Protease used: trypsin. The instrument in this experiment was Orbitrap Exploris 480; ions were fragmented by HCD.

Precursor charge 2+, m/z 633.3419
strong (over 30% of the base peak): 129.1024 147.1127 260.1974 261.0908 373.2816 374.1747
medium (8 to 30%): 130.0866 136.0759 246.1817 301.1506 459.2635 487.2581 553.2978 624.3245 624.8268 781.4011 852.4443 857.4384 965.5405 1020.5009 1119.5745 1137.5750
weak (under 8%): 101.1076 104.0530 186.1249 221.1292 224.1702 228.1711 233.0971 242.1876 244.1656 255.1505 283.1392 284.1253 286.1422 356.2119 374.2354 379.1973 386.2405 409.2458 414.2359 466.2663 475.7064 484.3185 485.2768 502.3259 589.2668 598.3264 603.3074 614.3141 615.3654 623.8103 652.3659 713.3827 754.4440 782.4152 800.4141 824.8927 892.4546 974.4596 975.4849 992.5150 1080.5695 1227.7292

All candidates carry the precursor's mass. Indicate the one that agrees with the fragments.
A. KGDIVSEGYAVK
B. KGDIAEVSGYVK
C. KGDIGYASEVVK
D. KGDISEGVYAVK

B, that is, KGDIAEVSGYVK.

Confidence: 0.99
Assigned peaks: {"a1": 101.1076, "y1-18": 129.1024, "y1-17": 130.0866, "immonium Y": 136.0759, "y1": 147.1127, "b2": 186.1249, "y2-18": 228.1711, "y2": 246.1817, "b3-18": 283.1392, "b3-17": 284.1253, "GDI internal": 286.1422, "b3": 301.1506, "a4": 386.2405, "y3": 409.2458, "b4": 414.2359, "y4": 466.2663, "b5": 485.2768, "y5": 553.2978, "b6": 614.3141, "prec-17^2+": 624.8268, "y6": 652.3659, "b7": 713.3827, "y7": 781.4011, "b8": 800.4141, "y8": 852.4443, "b9": 857.4384, "y9": 965.5405, "b10": 1020.5009, "y10": 1080.5695, "b11": 1119.5745, "y11": 1137.5750}